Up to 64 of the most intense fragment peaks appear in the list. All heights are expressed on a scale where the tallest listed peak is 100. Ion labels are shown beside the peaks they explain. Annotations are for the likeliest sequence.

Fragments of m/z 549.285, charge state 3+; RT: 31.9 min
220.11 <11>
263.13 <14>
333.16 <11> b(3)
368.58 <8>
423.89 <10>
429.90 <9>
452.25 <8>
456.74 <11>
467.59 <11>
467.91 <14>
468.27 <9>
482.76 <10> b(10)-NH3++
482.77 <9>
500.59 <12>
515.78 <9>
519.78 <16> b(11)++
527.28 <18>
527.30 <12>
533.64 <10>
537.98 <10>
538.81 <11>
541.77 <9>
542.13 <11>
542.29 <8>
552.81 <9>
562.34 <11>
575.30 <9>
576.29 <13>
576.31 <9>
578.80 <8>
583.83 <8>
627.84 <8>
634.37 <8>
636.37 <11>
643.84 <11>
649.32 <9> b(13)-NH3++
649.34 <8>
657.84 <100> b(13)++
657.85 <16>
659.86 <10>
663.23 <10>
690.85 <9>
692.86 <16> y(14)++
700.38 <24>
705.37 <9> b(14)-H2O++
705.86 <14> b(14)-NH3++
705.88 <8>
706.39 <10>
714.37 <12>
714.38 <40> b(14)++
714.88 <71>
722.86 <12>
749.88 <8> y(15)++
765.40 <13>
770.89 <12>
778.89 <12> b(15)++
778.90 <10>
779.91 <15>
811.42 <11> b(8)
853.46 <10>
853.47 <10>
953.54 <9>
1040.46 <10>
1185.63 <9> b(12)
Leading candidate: FNAGGHKVGLGFELEA
Match confidence: very strong, 99%
Modifications: none
Elemental formula: C75H112N20O22
Theoretical neutral mass: 1644.8260 Da
Cleavages seen: 9 of 15
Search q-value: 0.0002
From protein: Non-selective voltage-gated ion channel VDAC3 (Vdac3, Q60931)
Protein's organism: Mus musculus
Observed mass: 1644.833 Da

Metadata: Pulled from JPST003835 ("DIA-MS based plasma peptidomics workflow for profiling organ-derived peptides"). Origin (species): Mus musculus. Experimental condition: material: liver; extract: endogenous peptide extract. No protease digestion was performed before the peptides were measured. Mass spectrometer: timsTOF HT.